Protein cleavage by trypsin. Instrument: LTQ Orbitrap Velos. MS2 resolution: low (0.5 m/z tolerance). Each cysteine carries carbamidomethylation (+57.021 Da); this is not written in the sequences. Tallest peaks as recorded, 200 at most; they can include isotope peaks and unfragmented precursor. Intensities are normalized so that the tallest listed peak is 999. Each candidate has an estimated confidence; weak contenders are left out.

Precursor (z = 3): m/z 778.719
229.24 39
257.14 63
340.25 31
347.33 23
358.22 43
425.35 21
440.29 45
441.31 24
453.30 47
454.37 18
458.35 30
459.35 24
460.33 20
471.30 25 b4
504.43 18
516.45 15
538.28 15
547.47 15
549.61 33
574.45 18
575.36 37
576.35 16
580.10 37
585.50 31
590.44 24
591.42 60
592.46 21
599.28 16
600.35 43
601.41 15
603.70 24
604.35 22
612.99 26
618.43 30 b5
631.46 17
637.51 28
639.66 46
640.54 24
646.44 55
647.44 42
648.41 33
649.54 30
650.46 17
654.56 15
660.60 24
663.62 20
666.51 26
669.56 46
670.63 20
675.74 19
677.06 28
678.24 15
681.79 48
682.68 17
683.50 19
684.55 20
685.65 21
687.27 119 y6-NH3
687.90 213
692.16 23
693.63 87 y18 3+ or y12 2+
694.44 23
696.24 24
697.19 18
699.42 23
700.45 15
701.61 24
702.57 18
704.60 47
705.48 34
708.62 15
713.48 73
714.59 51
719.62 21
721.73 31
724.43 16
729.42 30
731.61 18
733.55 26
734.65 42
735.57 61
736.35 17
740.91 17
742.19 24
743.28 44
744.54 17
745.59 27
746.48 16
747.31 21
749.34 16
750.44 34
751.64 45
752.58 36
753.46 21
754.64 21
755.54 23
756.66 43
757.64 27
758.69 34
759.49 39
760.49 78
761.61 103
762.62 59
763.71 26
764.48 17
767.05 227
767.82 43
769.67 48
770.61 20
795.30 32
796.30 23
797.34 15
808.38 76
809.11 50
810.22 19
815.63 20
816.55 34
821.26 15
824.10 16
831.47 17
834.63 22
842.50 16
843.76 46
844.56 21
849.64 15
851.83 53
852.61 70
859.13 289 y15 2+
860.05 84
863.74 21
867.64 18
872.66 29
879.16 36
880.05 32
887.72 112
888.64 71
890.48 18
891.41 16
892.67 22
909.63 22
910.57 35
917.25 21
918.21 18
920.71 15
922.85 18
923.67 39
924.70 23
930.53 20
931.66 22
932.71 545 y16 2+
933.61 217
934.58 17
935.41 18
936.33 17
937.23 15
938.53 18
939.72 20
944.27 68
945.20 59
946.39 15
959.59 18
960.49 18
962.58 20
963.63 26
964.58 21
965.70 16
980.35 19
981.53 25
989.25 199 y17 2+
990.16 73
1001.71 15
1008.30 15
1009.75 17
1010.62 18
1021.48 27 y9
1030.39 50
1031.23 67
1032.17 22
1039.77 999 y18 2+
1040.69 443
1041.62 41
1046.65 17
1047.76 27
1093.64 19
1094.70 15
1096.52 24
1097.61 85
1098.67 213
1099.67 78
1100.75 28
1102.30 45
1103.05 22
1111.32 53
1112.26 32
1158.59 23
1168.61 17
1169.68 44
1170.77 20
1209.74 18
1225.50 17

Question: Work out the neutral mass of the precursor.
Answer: Using (m/z − 1.00728) × 3, the mass is 2333.135 Da.

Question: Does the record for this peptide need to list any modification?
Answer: Yes, the peptide has methylation on E2.

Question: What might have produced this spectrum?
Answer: IE[Methyl]TLFTNDLDHGPYISETVR
P(correct): 0.90

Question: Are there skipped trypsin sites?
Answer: No missed sites.

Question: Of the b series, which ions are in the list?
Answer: b4 and b5.

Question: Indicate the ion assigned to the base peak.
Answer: At m/z 1039.77 the ion is y18 2+, which denotes the last 18 residues (TLFTNDLDHGPYISETVR), charge 2+.

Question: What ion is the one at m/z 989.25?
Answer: m/z 989.25: y17 2+, the last 17 residues (LFTNDLDHGPYISETVR), charge 2+.